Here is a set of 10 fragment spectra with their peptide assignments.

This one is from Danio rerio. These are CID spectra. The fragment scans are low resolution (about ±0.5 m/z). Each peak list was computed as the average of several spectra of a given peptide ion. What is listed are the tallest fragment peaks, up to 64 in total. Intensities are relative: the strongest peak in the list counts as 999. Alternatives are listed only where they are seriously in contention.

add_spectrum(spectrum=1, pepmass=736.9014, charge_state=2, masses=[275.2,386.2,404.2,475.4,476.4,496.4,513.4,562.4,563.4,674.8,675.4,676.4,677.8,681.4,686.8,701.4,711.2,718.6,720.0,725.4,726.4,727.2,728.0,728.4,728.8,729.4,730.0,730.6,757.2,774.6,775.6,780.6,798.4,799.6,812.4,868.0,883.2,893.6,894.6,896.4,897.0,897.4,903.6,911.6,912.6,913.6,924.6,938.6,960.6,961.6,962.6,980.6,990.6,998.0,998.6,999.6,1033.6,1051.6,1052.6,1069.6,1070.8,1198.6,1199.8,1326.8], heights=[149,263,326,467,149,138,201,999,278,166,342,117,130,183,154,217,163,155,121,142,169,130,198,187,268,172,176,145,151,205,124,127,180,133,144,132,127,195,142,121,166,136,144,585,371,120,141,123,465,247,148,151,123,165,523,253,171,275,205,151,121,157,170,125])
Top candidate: SLQALGEVISAEQK
Reliability: very high, 99%
Modifications: none; Order taken from the database: S1-L5
Explained peaks:
ion	m/z
y2	275.2
y3	404.2
y4	475.4
y4 13C	476.4
b5-NH3	496.4
b5	513.4
y5	562.4
y5 13C	563.4
y6	675.4
y6 13C	676.4
b7-H2O	681.4
precursor-H2O²⁺	728.0
y7	774.6
y7 13C	775.6
b8-H2O	780.6
b8	798.4
b9-H2O	893.6
y8	903.6
b9	911.6
b9 13C	912.6
y9	960.6
y9 13C	961.6
b10-H2O	980.6
b10	998.6
b10 13C	999.6
b11-H2O	1051.6
b11	1069.6
b12	1198.6
b13	1326.8

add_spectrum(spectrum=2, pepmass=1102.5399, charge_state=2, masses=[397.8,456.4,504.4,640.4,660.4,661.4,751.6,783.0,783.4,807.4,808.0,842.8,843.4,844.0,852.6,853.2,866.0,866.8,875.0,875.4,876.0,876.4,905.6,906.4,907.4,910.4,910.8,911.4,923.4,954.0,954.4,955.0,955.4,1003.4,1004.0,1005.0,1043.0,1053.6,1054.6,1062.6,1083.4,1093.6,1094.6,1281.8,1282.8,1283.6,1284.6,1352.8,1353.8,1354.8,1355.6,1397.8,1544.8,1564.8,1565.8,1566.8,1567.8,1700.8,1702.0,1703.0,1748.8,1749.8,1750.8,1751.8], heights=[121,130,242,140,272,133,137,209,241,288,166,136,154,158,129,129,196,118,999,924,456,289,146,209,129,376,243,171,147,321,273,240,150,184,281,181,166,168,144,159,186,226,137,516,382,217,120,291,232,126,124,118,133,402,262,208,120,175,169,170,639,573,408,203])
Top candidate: VVVSAPSPDAPMFVM[+15.9949]GVNQDK
Reliability: very high, 99%
Modifications: oxidation on M15; Order taken from the database: P6-S7, P8-D9, P11-M12, G16-V17, N18-K21
Explained peaks:
ion	m/z
b5	456.4
y4	504.4
b7	640.4
y6	660.4
y6 13C	661.4
y14²⁺	783.0
y7	807.4
b9	852.6
y16²⁺	875.0
b10-H2O	905.6
y8	906.4
y8 13C	907.4
y17²⁺	910.4
b10	923.4
y18²⁺	954.0
y9	1053.6
precursor-H2O²⁺	1093.6
y11	1281.8
y11 13C	1282.8
y12	1352.8
y12 13C	1353.8
b14	1397.8
b15	1544.8
y14	1564.8
y14 13C	1565.8
b17	1700.8
b17 13C	1702.0
y16	1748.8
y16 13C	1749.8

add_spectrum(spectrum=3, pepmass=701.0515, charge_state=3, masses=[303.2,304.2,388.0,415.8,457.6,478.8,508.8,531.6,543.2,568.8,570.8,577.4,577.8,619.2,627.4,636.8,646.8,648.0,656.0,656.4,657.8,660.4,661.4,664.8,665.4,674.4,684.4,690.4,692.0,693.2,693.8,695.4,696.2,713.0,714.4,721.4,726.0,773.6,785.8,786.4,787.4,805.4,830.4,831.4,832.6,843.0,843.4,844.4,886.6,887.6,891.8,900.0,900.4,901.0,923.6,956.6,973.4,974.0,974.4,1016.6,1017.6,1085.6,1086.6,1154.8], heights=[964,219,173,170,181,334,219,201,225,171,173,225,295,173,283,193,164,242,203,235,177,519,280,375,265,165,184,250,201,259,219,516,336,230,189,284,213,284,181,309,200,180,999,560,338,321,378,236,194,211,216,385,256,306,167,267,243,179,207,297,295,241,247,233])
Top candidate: RPFTGNLGLESVGIELDKR
Reliability: very high, 99%
Modifications: none; Order taken from the database: R1-L7, S11-V12, E15-D17, K18-R19
Explained peaks:
ion	m/z
y2	303.2
y7²⁺	415.8
b9²⁺	478.8
y9²⁺	508.8
b10²⁺	543.2
b11-H2O²⁺	577.8
b12-H2O²⁺	627.4
b12²⁺	636.8
b13-H2O²⁺	656.0
y5	660.4
y5 13C	661.4
b13²⁺	664.8
precursor-H2O³⁺	695.4
b14²⁺	721.4
b7	786.4
b7 13C	787.4
y7	830.4
y7 13C	831.4
b8	843.4
b8 13C	844.4
b17²⁺	900.0
b9	956.6
y9	1016.6
b10	1085.6

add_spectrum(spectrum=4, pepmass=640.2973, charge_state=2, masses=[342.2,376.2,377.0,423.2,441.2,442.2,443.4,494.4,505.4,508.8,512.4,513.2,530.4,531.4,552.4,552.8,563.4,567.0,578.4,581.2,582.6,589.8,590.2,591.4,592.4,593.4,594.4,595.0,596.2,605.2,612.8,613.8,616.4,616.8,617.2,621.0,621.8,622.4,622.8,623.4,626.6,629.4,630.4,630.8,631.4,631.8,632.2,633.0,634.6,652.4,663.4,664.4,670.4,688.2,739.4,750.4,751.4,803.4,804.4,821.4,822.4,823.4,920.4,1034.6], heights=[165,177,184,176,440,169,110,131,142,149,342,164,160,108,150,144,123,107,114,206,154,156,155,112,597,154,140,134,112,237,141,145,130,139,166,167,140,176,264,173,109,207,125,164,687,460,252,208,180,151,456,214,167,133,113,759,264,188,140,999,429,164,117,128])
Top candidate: TGSGGVASASESNR
Reliability: very high, 99%
Modifications: none; Order taken from the database: G2-S3, S12-R14
Explained peaks:
ion	m/z
b5-H2O	342.2
y3	376.2
b6-H2O	441.2
b6-H2O 13C	442.2
y4	505.4
b7	530.4
y13²⁺	589.8
y5	592.4
y5 13C	593.4
precursor-H2O²⁺	631.4
y6	663.4
y6 13C	664.4
b9-H2O	670.4
y7	750.4
y7 13C	751.4
y8-H2O	803.4
y8	821.4
y8 13C	822.4
y9	920.4
y11	1034.6

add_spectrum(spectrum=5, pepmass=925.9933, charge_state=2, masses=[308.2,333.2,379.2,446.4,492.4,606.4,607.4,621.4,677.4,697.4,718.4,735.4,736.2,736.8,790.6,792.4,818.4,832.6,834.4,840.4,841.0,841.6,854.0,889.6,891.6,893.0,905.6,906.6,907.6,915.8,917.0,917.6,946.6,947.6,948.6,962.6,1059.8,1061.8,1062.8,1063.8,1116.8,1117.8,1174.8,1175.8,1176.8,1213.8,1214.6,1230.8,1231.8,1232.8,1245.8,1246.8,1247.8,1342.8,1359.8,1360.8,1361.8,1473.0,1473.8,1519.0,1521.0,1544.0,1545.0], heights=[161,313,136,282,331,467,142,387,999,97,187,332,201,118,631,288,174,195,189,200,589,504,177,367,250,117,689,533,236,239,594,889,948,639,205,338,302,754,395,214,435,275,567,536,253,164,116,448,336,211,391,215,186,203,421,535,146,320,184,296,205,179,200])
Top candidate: VAHALENGLGVIAC[+57.0215]IGEK
Reliability: very high, 99%
Modifications: carbamidomethylation on C14; Order taken from the database: V1-A2, G16-K18
Explained peaks:
ion	m/z
b3	308.2
y3	333.2
b4	379.2
y4	446.4
b5	492.4
y5	606.4
y5 13C	607.4
b6	621.4
y6	677.4
b7-NH3	718.4
b7	735.4
y7	790.6
b8	792.4
y16²⁺	841.0
y8	889.6
b9	905.6
precursor-H2O²⁺	917.0
y9	946.6
y9 13C	947.6
b10	962.6
y10	1059.8
b11	1061.8
b11 13C	1062.8
y11	1116.8
y11 13C	1117.8
b12	1174.8
y12-NH3	1213.8
y12	1230.8
y12 13C	1231.8
b13	1245.8
b13 13C	1246.8
y13-NH3	1342.8
y13	1359.8
y14	1473.0
y14 13C	1473.8
b15	1519.0
y15	1544.0
y15 13C	1545.0

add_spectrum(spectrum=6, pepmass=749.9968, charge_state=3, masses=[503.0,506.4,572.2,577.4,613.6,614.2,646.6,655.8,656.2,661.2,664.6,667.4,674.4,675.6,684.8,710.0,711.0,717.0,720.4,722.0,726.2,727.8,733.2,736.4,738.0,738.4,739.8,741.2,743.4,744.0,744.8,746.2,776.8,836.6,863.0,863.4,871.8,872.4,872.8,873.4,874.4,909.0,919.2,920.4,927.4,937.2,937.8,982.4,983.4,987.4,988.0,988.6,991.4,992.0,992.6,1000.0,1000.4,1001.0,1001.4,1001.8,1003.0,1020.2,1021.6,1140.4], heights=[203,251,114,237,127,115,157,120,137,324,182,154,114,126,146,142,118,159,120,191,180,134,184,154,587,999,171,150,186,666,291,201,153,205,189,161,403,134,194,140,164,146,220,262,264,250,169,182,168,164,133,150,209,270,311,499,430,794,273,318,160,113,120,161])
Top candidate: TFFSC[+57.0215]TSAHTSTGDGNAMVTR
Reliability: very high, 99%
Modifications: carbamidomethylation on C5; Order taken from the database: T1-F2, F3-S11, D14-N16, V19-R21
Explained peaks:
ion	m/z
y4	506.4
y5	577.4
b16²⁺	836.6
y8	863.4
b17²⁺	871.8
y9	920.4
b18²⁺	937.8
y19²⁺	1000.4
y10	1021.6

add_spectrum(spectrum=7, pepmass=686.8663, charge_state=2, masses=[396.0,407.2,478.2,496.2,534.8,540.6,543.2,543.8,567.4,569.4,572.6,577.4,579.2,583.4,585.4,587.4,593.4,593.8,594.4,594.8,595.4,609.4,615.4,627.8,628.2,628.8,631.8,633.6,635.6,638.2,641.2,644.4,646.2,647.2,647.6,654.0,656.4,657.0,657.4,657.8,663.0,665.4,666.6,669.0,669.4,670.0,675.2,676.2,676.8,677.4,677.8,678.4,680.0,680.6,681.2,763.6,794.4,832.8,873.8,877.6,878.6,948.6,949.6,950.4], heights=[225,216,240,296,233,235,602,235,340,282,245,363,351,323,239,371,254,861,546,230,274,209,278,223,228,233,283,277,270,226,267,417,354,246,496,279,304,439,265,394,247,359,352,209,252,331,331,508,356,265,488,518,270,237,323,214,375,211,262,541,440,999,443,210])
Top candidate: SVTHANALTVMTK
Reliability: very high, 99%
Modifications: none; Order taken from the database: S1-V2, T3-H4, A7-L8, T9-K13
Explained peaks:
ion	m/z
b4-H2O	407.2
y4 or b5-H2O	478.2
b5	496.2
y5	579.2
y11²⁺	593.8
precursor-H2O²⁺	677.8
y7	763.6
b8	794.4
y8	877.6
y9	948.6
y9 13C	949.6

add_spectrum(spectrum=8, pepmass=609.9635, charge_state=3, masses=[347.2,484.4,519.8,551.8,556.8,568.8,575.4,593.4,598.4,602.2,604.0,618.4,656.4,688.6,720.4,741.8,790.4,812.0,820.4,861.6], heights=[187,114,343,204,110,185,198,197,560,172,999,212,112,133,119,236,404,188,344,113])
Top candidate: STGEAFVQFASQDIAEK
Reliability: high, 90%
Modifications: none; Order taken from the database: S1-F6, Q8-F9, S11-Q12, D13-I14, A15-K17
Explained peaks:
ion	m/z
y3	347.2
b9²⁺	484.4
b10²⁺	519.8
y10²⁺	568.8
y5	575.4
b6	593.4
precursor-H2O³⁺	604.0
y11²⁺ or b12-H2O²⁺	618.4
b14²⁺	741.8
y7	790.4
b8 or y15²⁺	820.4
y8	861.6

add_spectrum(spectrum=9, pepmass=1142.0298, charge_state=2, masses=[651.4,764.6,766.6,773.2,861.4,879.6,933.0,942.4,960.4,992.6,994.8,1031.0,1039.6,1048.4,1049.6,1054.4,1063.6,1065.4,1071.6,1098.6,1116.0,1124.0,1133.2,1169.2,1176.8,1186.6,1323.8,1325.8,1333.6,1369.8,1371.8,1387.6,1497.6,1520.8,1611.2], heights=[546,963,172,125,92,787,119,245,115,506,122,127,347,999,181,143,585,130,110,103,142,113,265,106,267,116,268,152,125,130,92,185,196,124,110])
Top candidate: STPDGSENGDFLALDLGGTNFR
Reliability: high, 90%
Modifications: none; Order taken from the database: P3-D10, G17-R22
Explained peaks:
ion	m/z
y6	651.4
y7	764.6
y8	879.6
y18-H2O²⁺	933.0
b10-H2O	942.4
b10	960.4
y9	992.6
y20²⁺	1048.4
y10	1063.6
y21²⁺	1098.6
precursor-H2O²⁺	1133.2
y11	1176.8
y12	1323.8
b14-NH3	1387.6

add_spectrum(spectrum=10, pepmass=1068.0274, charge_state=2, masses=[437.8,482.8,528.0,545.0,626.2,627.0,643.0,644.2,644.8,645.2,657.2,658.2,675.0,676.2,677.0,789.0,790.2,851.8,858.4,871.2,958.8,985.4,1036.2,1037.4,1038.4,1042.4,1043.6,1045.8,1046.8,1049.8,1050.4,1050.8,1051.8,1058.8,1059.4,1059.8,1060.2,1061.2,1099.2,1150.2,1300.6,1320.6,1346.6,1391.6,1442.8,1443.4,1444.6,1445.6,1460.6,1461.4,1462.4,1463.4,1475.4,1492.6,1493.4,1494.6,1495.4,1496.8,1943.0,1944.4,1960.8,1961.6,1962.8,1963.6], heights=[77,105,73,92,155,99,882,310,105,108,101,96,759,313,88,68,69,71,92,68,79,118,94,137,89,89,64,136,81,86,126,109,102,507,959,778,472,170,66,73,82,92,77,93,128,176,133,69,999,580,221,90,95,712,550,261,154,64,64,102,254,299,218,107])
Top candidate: RGTGGVDTAAVGGVFDISNADR
Reliability: high, 90%
Modifications: none; Order taken from the database: R1-V6, A10-V11, G13-F15, I17-D21
Explained peaks:
ion	m/z
b6	528.0
b7-NH3	626.2
b7	643.0
y6-H2O	657.2
y7	790.2
a10	858.4
b11	985.4
b12	1042.4
b12 13C	1043.6
precursor-H2O²⁺	1058.8
precursor-NH3²⁺	1059.8
y13	1320.6
y14	1391.6
b16	1460.6
b16 13C	1461.4
y15	1492.6
y15 13C	1493.4
b21-H2O	1943.0
b21	1960.8